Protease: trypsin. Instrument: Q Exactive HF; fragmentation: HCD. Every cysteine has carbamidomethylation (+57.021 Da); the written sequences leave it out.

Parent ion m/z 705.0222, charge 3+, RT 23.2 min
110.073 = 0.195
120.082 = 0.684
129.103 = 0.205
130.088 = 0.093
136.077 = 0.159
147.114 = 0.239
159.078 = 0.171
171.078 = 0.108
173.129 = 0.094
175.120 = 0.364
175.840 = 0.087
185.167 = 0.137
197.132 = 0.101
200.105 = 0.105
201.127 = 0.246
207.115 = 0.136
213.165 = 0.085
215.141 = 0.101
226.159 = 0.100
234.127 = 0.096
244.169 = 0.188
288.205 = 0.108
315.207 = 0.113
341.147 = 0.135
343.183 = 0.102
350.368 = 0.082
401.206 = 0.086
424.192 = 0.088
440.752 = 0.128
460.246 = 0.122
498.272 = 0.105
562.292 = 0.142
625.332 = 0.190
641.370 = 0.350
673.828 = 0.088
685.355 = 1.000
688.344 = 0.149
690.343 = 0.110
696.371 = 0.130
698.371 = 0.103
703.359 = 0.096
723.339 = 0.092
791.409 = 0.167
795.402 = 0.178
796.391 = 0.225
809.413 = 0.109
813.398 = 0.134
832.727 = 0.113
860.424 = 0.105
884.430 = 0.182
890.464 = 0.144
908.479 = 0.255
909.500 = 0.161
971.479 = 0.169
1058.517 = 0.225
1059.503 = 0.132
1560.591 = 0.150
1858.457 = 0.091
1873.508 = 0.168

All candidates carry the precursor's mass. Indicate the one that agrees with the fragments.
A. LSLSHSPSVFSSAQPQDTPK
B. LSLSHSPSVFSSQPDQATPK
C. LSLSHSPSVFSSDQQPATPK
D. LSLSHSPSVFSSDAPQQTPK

Final answer: A, LSLSHSPSVFSSAQPQDTPK. Looking at matched b and y ions, we get 13 for A, 9 for B, 10 for C and 10 for D.

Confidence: 0.99
Fragment ions: [(147.114, "y1"), (244.169, "y2"), (460.246, "y4"), (685.355, "y6"), (343.183, "y6++"), (813.398, "y7"), (884.430, "y8"), (971.479, "y9"), (1058.517, "y10"), (201.127, "b2"), (625.332, "b6"), (809.413, "b8"), (908.479, "b9"), (129.103, "y1-H2O"), (130.088, "y1-NH3"), (795.402, "y7-H2O"), (796.391, "y7-NH3"), (791.409, "b8-H2O"), (890.464, "b9-H2O"), (173.129, "a2"), (159.078, "internal-SA"), (200.105, "internal-AQ"), (341.147, "internal-PQD"), (110.073, "immonium H"), (120.082, "immonium F")]